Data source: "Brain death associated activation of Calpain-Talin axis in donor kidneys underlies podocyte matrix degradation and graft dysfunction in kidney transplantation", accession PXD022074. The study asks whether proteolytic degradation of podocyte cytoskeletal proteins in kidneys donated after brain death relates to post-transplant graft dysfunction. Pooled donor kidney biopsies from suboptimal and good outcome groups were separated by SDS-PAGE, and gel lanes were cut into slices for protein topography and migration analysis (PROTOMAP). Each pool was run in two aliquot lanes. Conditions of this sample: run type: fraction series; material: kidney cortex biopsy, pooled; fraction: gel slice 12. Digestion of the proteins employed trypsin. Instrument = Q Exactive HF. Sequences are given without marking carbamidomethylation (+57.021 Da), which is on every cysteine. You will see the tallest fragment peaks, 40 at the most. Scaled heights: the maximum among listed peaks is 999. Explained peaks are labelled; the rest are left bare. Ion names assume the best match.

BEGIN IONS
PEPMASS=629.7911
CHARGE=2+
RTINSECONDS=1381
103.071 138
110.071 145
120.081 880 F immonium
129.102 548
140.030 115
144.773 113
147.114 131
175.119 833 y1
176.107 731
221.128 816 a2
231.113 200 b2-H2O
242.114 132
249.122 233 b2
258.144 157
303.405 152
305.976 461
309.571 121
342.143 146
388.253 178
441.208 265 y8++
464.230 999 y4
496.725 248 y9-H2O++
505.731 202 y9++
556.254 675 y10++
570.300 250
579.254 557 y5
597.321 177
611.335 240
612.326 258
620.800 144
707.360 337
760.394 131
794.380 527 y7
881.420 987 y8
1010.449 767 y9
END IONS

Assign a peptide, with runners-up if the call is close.
FTESSKDGMTR
Match probability: 99%

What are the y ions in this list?
y1, y4, y5, y7, y8, y9 and y10.